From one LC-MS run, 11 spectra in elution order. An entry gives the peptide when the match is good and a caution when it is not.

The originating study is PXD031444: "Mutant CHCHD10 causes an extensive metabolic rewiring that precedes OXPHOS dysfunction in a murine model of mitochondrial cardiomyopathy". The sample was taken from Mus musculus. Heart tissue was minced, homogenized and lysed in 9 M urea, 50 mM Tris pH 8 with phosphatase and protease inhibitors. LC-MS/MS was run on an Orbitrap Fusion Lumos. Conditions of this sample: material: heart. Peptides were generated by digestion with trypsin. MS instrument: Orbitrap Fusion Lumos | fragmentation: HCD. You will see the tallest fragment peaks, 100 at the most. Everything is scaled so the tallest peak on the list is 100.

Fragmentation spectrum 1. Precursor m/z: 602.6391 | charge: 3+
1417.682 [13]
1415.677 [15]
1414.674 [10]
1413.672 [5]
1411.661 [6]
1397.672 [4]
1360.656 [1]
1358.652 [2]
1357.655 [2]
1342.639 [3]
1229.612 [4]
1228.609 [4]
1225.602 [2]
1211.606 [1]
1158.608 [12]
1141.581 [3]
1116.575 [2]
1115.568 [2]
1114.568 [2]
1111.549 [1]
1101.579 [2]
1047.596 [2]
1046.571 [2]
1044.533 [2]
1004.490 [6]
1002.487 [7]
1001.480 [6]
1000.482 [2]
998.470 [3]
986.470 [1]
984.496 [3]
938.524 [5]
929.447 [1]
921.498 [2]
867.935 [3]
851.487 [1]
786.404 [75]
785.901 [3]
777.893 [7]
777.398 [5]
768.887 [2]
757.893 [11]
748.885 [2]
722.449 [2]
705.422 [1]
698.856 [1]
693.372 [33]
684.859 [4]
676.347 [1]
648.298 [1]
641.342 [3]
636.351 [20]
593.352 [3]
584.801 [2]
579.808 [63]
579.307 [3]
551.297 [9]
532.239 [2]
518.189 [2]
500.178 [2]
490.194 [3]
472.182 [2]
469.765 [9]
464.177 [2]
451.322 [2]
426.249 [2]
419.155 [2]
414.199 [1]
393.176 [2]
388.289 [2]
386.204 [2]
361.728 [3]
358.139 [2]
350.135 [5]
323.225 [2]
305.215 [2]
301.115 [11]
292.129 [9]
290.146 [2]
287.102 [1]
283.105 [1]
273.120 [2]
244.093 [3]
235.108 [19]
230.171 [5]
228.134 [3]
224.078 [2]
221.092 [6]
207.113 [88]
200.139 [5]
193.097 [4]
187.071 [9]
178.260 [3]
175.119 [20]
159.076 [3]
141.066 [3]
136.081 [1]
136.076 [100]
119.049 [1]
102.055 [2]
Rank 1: AYGENIGYSEK(tmtpro)DR
Confidence: very strong
Other possibilities: n/a
Calculated monoisotopic mass: 1804.8916 Da
Intensity explained: 77%
Backbone bonds with an ion: 12 of 12
Protein match: Sodium/potassium-transporting ATPase subunit beta-1 (Atp1b1, P14094)
Location: 279-291
Organism: Mus musculus
Explained peaks:
102.055 → imm. E
136.076 → imm. Y
159.076 → int GE-CO
175.119 → y1
187.071 → int GE
193.097 → int YG-CO
200.139 → int NI-CO
207.113 → a2
221.092 → int YG
228.134 → int NI
235.108 → b2
244.093 → int EN
273.120 → y2-NH3
283.105 → int GEN-H2O
290.146 → y2
292.129 → b3
301.115 → int GEN
305.215 → whole tag
350.135 → int YGE
361.728 → y3²⁺
414.199 → int GENI
426.249 → y4²⁺
464.177 → int YGEN
469.765 → y5²⁺
518.189 → b5-NH3
551.297 → y6²⁺
579.808 → y7²⁺
636.351 → y8²⁺
648.298 → b6
684.859 → y9-NH3²⁺
693.372 → y9²⁺
705.422 → y3-NH3
722.449 → y3
748.885 → y10-H2O²⁺
757.893 → y10²⁺
777.398 → y11-H2O²⁺
777.893 → y11-NH3²⁺
786.404 → y11²⁺
851.487 → y4
867.935 → y12²⁺
921.498 → y5-NH3
938.524 → y5
1101.579 → y6
1141.581 → y7-NH3
1158.608 → y7

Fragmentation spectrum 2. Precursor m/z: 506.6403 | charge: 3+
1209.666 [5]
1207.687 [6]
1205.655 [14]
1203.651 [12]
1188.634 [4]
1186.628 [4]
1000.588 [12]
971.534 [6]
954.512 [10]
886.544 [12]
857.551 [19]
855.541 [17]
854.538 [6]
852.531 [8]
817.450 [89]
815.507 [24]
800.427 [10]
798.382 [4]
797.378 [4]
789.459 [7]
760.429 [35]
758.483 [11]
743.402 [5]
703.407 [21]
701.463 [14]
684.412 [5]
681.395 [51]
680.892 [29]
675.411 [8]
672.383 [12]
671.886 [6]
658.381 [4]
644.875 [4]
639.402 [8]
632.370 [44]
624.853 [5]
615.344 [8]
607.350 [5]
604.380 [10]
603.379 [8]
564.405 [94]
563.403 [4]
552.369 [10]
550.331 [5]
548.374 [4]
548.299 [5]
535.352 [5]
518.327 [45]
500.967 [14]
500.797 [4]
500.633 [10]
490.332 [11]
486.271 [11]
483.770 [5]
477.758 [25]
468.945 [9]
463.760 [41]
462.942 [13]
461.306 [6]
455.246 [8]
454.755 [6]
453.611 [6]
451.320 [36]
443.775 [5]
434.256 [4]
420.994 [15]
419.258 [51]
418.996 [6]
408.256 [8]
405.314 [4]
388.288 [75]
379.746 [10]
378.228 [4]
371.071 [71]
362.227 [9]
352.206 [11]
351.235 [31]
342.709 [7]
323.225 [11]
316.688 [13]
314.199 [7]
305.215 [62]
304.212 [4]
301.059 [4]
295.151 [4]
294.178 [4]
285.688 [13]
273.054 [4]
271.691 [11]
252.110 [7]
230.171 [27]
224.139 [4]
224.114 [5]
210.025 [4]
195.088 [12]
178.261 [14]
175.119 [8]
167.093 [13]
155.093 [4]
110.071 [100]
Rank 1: (tmtpro)-NVNAGGHK(tmtpro)L
Confidence: very strong
Other possibilities: n/a
Calculated monoisotopic mass: 1516.8971 Da
Intensity explained: 52%
Backbone bonds with an ion: 7 of 8
Protein match: Non-selective voltage-gated ion channel VDAC1 (Vdac1, Q60932)
Location: 280-288
Organism: Mus musculus
Explained peaks:
110.071 → imm. H
167.093 → int GH-CO
195.088 → int GH
252.110 → int GGH
305.215 → whole tag
351.235 → y3²⁺
379.746 → y4²⁺
408.256 → y5²⁺
419.258 → b1
443.775 → y6²⁺
477.758 → b7²⁺
490.332 → a2
500.633 → prec-H2O³⁺
500.797 → y7²⁺
500.967 → prec-NH3³⁺
518.327 → b2
550.331 → y8²⁺
564.405 → y2
604.380 → a3
615.344 → b3-NH3
632.370 → b3
675.411 → a4
684.412 → int GGHK(tmtpro)
701.463 → y3
703.407 → b4
743.402 → b5-NH3
758.483 → y4
760.429 → b5
789.459 → a6
800.427 → b6-NH3
815.507 → y5
817.450 → b6
886.544 → y6
954.512 → b7
1000.588 → y7

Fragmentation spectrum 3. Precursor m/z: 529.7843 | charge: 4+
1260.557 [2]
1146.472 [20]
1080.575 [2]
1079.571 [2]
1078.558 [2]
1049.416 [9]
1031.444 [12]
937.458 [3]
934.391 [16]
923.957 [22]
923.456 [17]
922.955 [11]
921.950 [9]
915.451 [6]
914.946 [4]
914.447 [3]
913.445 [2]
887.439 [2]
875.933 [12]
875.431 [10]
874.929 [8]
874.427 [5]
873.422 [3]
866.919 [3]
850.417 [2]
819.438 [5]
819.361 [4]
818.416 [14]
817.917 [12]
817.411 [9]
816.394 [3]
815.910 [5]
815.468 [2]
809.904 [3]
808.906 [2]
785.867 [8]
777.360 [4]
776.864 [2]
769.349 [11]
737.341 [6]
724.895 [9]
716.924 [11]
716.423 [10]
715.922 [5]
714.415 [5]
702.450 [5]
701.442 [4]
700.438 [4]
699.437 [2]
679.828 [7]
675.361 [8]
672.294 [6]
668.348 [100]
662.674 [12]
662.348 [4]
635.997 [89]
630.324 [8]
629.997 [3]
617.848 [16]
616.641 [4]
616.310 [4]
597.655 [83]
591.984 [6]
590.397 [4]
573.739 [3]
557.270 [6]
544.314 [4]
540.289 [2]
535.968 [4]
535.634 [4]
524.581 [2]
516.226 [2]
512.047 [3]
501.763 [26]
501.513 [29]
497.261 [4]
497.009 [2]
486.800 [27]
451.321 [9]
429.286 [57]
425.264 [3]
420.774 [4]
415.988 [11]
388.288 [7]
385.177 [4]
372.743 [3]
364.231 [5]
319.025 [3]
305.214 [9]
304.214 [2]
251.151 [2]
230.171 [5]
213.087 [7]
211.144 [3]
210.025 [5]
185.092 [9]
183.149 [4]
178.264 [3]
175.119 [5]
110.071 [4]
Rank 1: IPDGERVDFDDIHRK(tmtpro)
Confidence: very strong
Other possibilities: n/a
Calculated monoisotopic mass: 2115.1034 Da
Intensity explained: 43%
Backbone bonds with an ion: 13 of 14
Protein match: Troponin T, cardiac muscle (Tnnt2, P50752)
Location: 92-106
Organism: Mus musculus
Explained peaks:
110.071 → imm. H
183.149 → a2
185.092 → int PD-CO
211.144 → b2
213.087 → int PD
251.151 → int IH
304.214 → y2²⁺
305.214 → whole tag
364.231 → y3-NH3²⁺
372.743 → y3²⁺
420.774 → y4-NH3²⁺
429.286 → y4²⁺
451.321 → y1
486.800 → y5²⁺
501.513 → y14⁴⁺
501.763 → y14⁴⁺+i
535.634 → y10³⁺
535.968 → y10³⁺+i
544.314 → y6²⁺
590.397 → y2-NH3
597.655 → y12³⁺
617.848 → y7²⁺
635.997 → y13³⁺
675.361 → y8²⁺
724.895 → y9²⁺

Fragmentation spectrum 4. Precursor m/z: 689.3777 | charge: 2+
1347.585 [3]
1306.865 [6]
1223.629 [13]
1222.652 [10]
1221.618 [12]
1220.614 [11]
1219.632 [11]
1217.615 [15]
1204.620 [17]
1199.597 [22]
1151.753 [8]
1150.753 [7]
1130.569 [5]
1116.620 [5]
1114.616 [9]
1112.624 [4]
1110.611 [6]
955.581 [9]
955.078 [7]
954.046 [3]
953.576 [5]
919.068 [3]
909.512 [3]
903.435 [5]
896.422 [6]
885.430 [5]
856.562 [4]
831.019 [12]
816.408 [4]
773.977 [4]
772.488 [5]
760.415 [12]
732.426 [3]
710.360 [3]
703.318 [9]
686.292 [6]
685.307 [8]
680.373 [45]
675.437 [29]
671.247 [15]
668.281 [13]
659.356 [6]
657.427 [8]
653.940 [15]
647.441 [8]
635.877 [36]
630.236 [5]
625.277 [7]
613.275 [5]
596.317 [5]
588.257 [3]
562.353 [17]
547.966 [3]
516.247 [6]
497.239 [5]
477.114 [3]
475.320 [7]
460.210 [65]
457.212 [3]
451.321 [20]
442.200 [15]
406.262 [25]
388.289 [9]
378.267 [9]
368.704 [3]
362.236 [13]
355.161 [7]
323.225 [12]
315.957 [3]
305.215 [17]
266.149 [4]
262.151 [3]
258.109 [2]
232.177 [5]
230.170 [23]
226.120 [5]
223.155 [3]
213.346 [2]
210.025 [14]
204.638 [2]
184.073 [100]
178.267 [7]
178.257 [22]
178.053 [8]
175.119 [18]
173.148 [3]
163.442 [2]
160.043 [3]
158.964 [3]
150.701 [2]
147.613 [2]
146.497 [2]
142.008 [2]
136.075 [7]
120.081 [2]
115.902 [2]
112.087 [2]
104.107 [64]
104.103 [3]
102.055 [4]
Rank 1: (tmtpro)-GLSLPP(ox)AC(cam)SR
Confidence: moderate
Other possibilities: n/a
Explained peaks:
112.087 → imm. R-NH3
175.119 → y1
262.151 → y2
305.215 → whole tag
362.236 → b1
475.320 → b2
562.353 → b3
588.257 → y5-H2O
647.441 → a4
657.427 → b4-H2O
675.437 → b4
680.373 → prec-H2O²⁺
685.307 → y6-H2O
686.292 → y6-NH3
703.318 → y6
772.488 → b5
816.408 → y7
885.430 → y8-H2O
903.435 → y8

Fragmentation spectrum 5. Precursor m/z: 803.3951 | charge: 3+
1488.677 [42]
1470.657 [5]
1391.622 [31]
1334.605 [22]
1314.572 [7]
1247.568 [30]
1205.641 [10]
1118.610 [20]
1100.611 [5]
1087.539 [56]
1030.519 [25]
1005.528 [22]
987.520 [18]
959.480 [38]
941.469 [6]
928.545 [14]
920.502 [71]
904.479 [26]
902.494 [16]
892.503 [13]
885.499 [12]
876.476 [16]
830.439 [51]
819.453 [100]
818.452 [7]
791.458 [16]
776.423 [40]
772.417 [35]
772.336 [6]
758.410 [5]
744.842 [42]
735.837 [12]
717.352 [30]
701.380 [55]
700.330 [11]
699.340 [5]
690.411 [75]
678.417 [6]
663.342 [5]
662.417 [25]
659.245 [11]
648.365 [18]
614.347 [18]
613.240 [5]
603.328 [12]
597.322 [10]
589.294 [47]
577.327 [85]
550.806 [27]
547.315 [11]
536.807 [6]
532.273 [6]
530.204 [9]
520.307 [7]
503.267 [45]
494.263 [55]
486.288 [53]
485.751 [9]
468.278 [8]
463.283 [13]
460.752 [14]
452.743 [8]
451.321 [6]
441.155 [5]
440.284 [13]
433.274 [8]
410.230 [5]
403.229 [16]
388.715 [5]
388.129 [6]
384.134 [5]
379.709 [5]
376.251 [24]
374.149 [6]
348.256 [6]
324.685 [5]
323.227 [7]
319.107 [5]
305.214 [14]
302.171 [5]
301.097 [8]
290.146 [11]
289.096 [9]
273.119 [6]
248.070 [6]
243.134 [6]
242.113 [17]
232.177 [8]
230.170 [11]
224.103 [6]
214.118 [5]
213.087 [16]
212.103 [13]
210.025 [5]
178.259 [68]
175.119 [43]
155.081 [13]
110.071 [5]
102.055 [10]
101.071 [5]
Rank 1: (tmtpro)-ASGGLETPGSC(cam)GAELQGELDR
Confidence: very strong
Other possibilities: n/a
Calculated monoisotopic mass: 2407.1610 Da
Intensity explained: 56%
Backbone bonds with an ion: 20 of 20
Protein match: Nucleoside diphosphate-linked moiety X motif 6 (Nudt6, Q8CH40)
Location: 29-49
Organism: Mus musculus
Explained peaks:
101.071 → imm. Q
102.055 → imm. E
155.081 → int PG
175.119 → y1
224.103 → int PGS-H2O
242.113 → int PGS
243.134 → int LE
248.070 → int SC(cam)
273.119 → y2-NH3
289.096 → int C(cam)GA
290.146 → y2
305.214 → whole tag
348.256 → a1
376.251 → b1
403.229 → y3
463.283 → b2
520.307 → b3
530.204 → int PGSC(cam)GA
532.273 → y4
577.327 → b4
589.294 → y5
662.417 → a5
690.411 → b5
699.340 → y6-H2O
700.330 → y6-NH3
717.352 → y6
735.837 → y14-H2O²⁺
744.842 → y14²⁺
791.458 → a6
819.453 → b6
830.439 → y7
892.503 → a7
902.494 → b7-H2O
920.502 → b7
941.469 → y8-H2O
959.480 → y8
1030.519 → y9
1087.539 → y10
1247.568 → y11
1334.605 → y12
1391.622 → y13
1470.657 → y14-H2O
1488.677 → y14

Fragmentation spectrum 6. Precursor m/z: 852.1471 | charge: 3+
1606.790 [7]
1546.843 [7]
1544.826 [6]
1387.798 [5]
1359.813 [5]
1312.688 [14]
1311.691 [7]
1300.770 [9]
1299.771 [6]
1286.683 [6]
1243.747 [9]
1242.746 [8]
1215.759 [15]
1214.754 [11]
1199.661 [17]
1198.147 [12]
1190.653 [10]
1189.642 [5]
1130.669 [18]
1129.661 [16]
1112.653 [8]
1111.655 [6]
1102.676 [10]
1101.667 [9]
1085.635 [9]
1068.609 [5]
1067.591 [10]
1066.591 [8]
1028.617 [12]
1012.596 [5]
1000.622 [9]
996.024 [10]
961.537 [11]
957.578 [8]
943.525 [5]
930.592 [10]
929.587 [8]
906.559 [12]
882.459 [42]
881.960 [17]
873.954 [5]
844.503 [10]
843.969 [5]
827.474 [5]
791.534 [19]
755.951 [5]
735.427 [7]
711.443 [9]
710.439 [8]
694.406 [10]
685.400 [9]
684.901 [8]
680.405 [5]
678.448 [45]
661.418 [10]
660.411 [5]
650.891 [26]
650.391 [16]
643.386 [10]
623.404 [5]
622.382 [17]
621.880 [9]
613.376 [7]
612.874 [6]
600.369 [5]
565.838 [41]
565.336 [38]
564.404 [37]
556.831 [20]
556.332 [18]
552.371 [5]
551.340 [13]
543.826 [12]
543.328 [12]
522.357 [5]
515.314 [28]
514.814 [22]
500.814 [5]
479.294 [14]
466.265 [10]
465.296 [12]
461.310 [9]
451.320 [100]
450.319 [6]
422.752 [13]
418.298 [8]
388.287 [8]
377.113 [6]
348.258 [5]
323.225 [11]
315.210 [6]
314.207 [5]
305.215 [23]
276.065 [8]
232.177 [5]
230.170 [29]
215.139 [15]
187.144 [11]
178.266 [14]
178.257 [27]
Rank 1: (tmtpro)-RQAPSIATIGSTC(cam)DLNLK(tmtpro) at M+1
Confidence: very strong
Other possibilities: n/a
Calculated monoisotopic mass: 2552.4242 Da
Intensity explained: 69%
Backbone bonds with an ion: 13 of 17
Protein match: Filamin-C (Flnc, Q8VHX6)
Location: 2143-2160
Organism: Mus musculus
Explained peaks:
187.144 → int TI-CO
215.139 → int TI
276.065 → int C(cam)D
305.215 → whole tag
377.113 → int TC(cam)D
422.752 → b5²⁺
451.320 → y1
479.294 → b6²⁺
514.814 → b7²⁺
515.314 → b7²⁺+i
556.332 → b8-H2O²⁺
556.831 → b8-H2O²⁺+i
564.404 → y2
565.336 → b8²⁺
565.838 → b8²⁺+i
612.874 → b9-H2O²⁺
613.376 → b9-H2O²⁺+i
621.880 → b9²⁺
622.382 → b9²⁺+i
643.386 → b3-NH3
650.391 → b10²⁺
650.891 → b10²⁺+i
660.411 → b3
661.418 → y3-NH3
678.448 → y3
684.901 → b11-H2O²⁺
685.400 → b11-NH3²⁺
735.427 → b12-H2O²⁺
791.534 → y4
827.474 → b5-NH3
844.503 → b5
881.960 → b14²⁺
882.459 → b14²⁺+i
906.559 → y5
929.587 → a6
930.592 → a6+i
957.578 → b6
1000.622 → a7
1028.617 → b7
1066.591 → y6
1067.591 → y6+i
1101.667 → a8
1102.676 → a8+i
1111.655 → b8-H2O
1112.653 → b8-H2O+i
1129.661 → b8
1130.669 → b8+i
1214.754 → a9
1215.759 → a9+i
1242.746 → b9
1243.747 → b9+i
1299.771 → b10
1300.770 → b10+i
1311.691 → y9
1312.688 → y9+i

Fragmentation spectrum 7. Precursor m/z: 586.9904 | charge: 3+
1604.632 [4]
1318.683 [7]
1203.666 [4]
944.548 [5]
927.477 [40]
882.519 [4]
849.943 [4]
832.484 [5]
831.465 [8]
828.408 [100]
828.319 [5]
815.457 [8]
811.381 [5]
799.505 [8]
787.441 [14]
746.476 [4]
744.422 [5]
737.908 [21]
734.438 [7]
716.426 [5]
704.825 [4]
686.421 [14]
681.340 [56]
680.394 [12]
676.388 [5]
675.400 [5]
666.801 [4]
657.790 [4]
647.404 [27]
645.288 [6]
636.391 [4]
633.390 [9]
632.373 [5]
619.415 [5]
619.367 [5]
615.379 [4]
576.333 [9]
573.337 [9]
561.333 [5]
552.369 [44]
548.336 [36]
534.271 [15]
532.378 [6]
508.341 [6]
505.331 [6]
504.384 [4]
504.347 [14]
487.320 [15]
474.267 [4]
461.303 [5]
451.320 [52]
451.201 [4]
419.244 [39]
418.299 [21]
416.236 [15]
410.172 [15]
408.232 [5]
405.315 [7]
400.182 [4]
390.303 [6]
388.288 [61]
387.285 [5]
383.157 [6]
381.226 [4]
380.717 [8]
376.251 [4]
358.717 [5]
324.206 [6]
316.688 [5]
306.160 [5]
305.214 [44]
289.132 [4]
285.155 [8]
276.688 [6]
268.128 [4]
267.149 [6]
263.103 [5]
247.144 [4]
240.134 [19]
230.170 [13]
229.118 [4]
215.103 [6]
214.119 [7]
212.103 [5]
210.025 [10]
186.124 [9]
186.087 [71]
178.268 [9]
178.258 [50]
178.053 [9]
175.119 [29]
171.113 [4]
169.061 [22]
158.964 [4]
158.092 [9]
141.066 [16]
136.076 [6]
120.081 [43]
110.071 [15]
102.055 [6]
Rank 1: ANVDK(tmtpro)VFFDLMR
Confidence: very strong
Other possibilities: n/a
Calculated monoisotopic mass: 1757.9459 Da
Intensity explained: 46%
Backbone bonds with an ion: 10 of 11
Explained peaks:
120.081 → imm. F
158.092 → a2
169.061 → b2-NH3
175.119 → y1
186.087 → b2
268.128 → b3-NH3
285.155 → b3
289.132 → y2-NH3
305.214 → whole tag
306.160 → y2
383.157 → b4-NH3
400.182 → b4
408.232 → b5-NH3²⁺
410.172 → int FFD
419.244 → y3
534.271 → y4
647.404 → int VDK(tmtpro)
680.394 → y8²⁺
681.340 → y5
737.908 → y9²⁺
746.476 → int VDK(tmtpro)V
787.441 → y10²⁺
811.381 → y6-NH3
815.457 → b5-NH3
828.408 → y6
832.484 → b5
927.477 → y7

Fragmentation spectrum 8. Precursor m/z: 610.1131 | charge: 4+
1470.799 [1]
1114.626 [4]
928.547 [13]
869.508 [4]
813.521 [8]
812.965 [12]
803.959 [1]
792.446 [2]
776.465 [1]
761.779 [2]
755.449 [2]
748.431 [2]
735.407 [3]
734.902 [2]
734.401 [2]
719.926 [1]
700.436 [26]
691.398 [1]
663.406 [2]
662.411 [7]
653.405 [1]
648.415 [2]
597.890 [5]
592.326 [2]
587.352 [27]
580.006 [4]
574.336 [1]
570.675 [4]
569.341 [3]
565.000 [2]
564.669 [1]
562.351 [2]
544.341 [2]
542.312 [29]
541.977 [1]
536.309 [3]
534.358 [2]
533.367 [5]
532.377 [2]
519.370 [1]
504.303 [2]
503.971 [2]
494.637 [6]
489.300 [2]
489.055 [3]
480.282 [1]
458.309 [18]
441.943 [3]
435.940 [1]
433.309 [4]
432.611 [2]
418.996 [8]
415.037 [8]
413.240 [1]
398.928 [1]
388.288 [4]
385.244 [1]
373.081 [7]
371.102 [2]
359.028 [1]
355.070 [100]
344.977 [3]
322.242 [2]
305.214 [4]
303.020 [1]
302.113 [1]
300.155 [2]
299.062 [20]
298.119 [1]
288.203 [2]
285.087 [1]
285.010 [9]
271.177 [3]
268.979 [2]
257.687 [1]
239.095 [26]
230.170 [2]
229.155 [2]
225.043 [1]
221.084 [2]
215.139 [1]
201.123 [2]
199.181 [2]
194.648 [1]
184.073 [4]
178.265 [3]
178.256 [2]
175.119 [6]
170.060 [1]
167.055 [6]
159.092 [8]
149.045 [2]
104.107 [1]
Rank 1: K(tmtpro)VTK(tmtpro)EEWDIIEGLIR
Confidence: weak
Other possibilities: (tmtpro)-KVTK(tmtpro)EEWDIIEGLIR - weak
Positional isomers that this scan does not fully resolve.
Protein match: 2,4-dienoyl-CoA reductase [(3E)-enoyl-CoA-producing], mitochondrial (Decr1, Q9CQ62)
Location: 316-330
Organism: Mus musculus
Explained peaks for the first candidate:
159.092 → imm. W
175.119 → y1
257.687 → b2-H2O²⁺
271.177 → y2-NH3
288.203 → y2
300.155 → int IEG
305.214 → whole tag
398.928 → b5³⁺
413.240 → int IIEG
441.943 → b6³⁺
458.309 → y4
503.971 → b7³⁺
504.303 → b7³⁺+i
532.377 → b2
533.367 → b4²⁺
542.312 → b8³⁺
569.341 → y5-H2O
580.006 → b9³⁺
587.352 → y5
597.890 → b5²⁺
653.405 → b6-H2O²⁺
662.411 → b6²⁺
691.398 → int K(tmtpro)EE
700.436 → y6
755.449 → b7²⁺
792.446 → int TK(tmtpro)EE
803.959 → b8-H2O²⁺
812.965 → b8²⁺
813.521 → y7
869.508 → b9²⁺
928.547 → y8
1114.626 → y9

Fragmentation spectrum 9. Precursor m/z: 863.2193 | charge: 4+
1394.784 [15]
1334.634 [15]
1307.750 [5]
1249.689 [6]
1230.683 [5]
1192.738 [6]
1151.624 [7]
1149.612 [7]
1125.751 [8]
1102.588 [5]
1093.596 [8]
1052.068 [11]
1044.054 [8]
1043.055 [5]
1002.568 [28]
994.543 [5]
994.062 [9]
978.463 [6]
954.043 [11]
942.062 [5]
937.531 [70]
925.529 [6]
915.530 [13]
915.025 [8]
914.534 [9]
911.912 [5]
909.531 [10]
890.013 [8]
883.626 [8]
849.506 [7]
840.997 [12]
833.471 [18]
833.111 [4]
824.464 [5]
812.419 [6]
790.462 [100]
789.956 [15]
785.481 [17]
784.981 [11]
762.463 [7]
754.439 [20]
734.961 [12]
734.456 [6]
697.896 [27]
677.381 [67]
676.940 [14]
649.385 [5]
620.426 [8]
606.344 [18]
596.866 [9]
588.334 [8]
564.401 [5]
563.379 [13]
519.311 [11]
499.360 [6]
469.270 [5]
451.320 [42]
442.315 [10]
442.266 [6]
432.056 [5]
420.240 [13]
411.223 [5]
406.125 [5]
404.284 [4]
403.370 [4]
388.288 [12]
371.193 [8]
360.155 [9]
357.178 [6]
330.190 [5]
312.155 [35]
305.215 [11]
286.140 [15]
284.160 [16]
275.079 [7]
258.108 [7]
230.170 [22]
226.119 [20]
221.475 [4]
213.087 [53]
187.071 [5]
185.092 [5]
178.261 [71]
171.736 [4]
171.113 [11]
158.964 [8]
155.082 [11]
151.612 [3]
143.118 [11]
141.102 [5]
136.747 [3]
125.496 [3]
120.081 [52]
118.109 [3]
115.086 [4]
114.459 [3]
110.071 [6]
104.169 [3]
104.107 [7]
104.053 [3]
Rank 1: (tmtpro)-DVSALFPDVVN(deam)C(cam)MQTDNLELK(tmtpro)K(tmtpro)
Confidence: moderate
Other possibilities: (tmtpro)-DVSALFPDVVNC(cam)MQ(deam)TDNLELK(tmtpro)K(tmtpro) - very weak; (tmtpro)-DVSALFPDVVNC(cam)MQTDNLELK(tmtpro)K(tmtpro) at M+1 - very weak
Protein match: AP-1 complex subunit beta-1 (Ap1b1, O35643)
Location: 46-67
Organism: Mus musculus
Explained peaks for the first candidate:
104.053 → imm. M
120.081 → imm. F
305.215 → whole tag
312.155 → int PDV
357.178 → int NLE
360.155 → int FPD
411.223 → int PDVV
420.240 → b1
442.315 → y2²⁺
451.320 → y1
519.311 → b2
563.379 → y4²⁺
588.334 → b3-H2O
606.344 → b3
649.385 → a4
676.940 → y6²⁺
677.381 → b4
734.456 → y7²⁺
784.981 → y8²⁺
785.481 → y8²⁺+i
790.462 → b5
883.626 → y2
914.534 → y10²⁺
937.531 → b6
994.543 → y11²⁺
1043.055 → y12-H2O²⁺
1052.068 → y12²⁺
1125.751 → y4
1149.612 → b8
1230.683 → b9-H2O

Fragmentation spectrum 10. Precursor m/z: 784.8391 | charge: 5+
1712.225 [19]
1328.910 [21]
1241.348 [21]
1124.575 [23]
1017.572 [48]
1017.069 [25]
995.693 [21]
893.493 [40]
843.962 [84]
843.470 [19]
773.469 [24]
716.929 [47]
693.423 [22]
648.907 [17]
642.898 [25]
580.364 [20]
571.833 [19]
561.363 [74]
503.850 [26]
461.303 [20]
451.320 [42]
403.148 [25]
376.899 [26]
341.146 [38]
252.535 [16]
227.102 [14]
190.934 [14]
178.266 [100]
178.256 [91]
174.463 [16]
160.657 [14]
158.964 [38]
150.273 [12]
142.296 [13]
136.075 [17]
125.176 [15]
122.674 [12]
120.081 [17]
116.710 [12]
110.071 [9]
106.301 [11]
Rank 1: (tmtpro)-GVLK(tmtpro)DYTGEDVTPENFLAVLRGDAEAVK(tmtpro) at M+1
Confidence: moderate
Other possibilities: (tmtpro)-GVLK(tmtpro)DYTGEDVTPEN(deam)FLAVLRGDAEAVK(tmtpro) - very weak
Either deamidation, or the instrument picked a heavier isotope.
Protein match: Legumain (Lgmn, O89017)
Location: 100-127
Organism: Mus musculus
Explained peaks for the first candidate:
120.081 → imm. F
136.075 → imm. Y
341.146 → int PEN
403.148 → int TGED
451.320 → y1
461.303 → b2
503.850 → b4²⁺
561.363 → b5²⁺
642.898 → b6²⁺
693.423 → b7²⁺
716.929 → y11²⁺
773.469 → y12²⁺
843.962 → b10²⁺
893.493 → b11²⁺
1017.069 → y16²⁺
1017.572 → y16²⁺+i

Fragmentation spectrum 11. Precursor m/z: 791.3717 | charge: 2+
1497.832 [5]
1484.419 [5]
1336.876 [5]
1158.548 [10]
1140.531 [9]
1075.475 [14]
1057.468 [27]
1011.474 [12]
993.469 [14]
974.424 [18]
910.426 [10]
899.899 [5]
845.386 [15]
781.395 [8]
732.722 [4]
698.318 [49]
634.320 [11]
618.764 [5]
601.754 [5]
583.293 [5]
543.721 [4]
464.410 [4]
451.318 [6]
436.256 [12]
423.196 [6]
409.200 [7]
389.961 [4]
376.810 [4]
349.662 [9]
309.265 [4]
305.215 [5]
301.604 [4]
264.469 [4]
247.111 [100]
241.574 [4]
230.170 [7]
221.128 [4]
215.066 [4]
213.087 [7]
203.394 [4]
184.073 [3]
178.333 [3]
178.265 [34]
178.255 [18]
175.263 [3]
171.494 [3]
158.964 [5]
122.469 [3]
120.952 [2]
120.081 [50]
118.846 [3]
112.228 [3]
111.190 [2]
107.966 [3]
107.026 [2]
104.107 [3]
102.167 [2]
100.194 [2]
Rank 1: (tmtpro)-MM(ox)DFETFLPM
Confidence: strong
Other possibilities: n/a
Calculated monoisotopic mass: 1580.7250 Da
Intensity explained: 58%
Backbone bonds with an ion: 7 of 9
Protein match: Myosin light chain 3 (Myl3, P09542)
Location: 117-126
Organism: Mus musculus
Explained peaks:
120.081 → imm. F
247.111 → y2
305.215 → whole tag
436.256 → b1
583.293 → b2
634.320 → b3-CH4SO
698.318 → b3
845.386 → b4
910.426 → b5-CH4SO
974.424 → b5
1011.474 → b6-CH4SO
1057.468 → b6-H2O
1075.475 → b6
1158.548 → b7-CH4SO